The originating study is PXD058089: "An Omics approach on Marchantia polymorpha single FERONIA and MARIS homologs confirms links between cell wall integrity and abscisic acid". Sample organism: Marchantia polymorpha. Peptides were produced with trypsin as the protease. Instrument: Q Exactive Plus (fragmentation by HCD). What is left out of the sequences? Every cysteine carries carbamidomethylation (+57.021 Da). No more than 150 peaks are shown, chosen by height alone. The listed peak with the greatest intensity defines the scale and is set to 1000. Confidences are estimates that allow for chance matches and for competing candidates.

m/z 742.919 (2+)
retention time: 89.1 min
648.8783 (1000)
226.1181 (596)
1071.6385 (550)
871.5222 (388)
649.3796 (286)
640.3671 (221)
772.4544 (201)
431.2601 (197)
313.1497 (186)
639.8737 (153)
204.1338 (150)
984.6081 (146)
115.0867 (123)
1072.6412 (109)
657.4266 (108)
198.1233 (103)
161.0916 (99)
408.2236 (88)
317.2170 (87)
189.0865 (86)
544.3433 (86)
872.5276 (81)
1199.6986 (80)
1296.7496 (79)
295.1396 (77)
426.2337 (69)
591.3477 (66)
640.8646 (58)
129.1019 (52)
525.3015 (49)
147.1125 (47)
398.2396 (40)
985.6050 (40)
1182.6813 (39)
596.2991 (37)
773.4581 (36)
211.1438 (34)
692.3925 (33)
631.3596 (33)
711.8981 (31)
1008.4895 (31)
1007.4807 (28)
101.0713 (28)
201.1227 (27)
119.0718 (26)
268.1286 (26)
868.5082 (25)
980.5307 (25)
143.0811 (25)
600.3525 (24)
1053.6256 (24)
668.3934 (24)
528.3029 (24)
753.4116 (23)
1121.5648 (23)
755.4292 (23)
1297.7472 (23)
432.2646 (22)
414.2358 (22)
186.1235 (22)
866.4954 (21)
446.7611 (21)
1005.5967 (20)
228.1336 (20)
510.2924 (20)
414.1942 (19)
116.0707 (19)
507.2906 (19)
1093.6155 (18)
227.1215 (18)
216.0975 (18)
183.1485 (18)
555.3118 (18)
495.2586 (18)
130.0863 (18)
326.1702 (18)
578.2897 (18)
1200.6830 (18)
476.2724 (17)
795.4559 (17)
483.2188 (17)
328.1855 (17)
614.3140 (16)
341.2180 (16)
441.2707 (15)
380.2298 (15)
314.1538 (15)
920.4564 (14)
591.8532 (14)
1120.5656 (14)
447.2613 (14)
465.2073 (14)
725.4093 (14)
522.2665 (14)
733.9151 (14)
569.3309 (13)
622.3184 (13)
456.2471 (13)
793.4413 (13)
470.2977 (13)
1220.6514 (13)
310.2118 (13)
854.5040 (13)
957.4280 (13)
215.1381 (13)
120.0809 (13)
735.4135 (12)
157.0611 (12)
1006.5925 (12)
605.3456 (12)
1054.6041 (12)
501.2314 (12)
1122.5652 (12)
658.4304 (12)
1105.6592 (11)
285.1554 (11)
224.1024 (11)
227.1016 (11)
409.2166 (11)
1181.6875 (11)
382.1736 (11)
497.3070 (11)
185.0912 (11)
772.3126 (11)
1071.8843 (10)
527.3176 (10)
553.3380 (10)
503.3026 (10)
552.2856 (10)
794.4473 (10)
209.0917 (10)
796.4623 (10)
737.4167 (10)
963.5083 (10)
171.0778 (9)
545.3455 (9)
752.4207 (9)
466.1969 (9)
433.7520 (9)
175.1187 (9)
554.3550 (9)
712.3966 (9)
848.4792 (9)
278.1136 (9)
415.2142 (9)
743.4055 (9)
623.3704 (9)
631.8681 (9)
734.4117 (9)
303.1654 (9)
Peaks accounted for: y1 +K 147.1125, y2 +G 204.1338, y3 +L 317.2170, y4 +N 431.2601, y5 +I 544.3433, y6 +L 657.4266, y7 +D 772.4544, y8 +V 871.5222, y9 +I 984.6081, y10 +S 1071.6385, y11 +Q 1199.6986, y11++ 600.3525, y12 +P 1296.7496, y12++ 648.8783, y13++ +S 692.3925, b2 +TS 189.0865, b4 +PQ 414.1942, b5 +S 501.2314, b6 +I 614.3140, y1-H2O 129.1019, y1-NH3 130.0863, y2-H2O 186.1235, y4-NH3 414.2358, y5-NH3 527.3176, y7-NH3 755.4292, y8-NH3 854.5040, y10-H2O 1053.6256, y10-NH3 1054.6041, y11-H2O 1181.6875, y11-H2O++ 591.3477, y12-H2O++ 639.8737, y12-NH3++ 640.3671, b2-H2O 171.0778, b3-H2O 268.1286, b5-H2O 483.2188, b6-H2O 596.2991, a2 161.0916, p-H2O++ 733.9151, internal SP 185.0912, internal PQ-CO 198.1233, internal SI 201.1227, internal QS 216.0975, internal PQ 226.1181, internal IN 228.1336, internal NLG 285.1554, internal SPQ-H2O 295.1396, internal SPQ 313.1497, internal IVD 328.1855, internal LIN 341.2180, internal INLG 398.2396, internal PQSI 426.2337, internal IVDL 441.2707, internal DLIN 456.2471, internal PQSIV 525.3015, imm Q 101.0713, internal PQ 13C 227.1215, internal SPQ 13C 314.1538, y4 13C 432.2646, y5 13C 545.3455, y11-H2O++ 13C 591.8532, y12-NH3++ 13C 640.8646, y12++ 13C 649.3796, y6 13C 658.4304, p-H2O++ 13C 734.4117, y7 13C 773.4581, y8 13C 872.5276, y9 13C 985.6050, y10 13C 1072.6412, y12 13C 1297.7472
Leading candidate: TSPQSIVDLINLGK, confident, 99%
Elemental formula: C65H113N17O22
Calculated mass: 1483.8246 Da
Bond coverage: 13 of 13
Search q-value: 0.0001
Residues whose order the peaks leave open: none
Probable second peptide in the scan: IEKVPEVPLVLSDTVESIEK/3 at m/z 742.08, with b4 470.2977, y4 476.2724, b7 795.4559, y8 920.4564, b9 1005.5967, y9 1007.4807, y10 1120.5656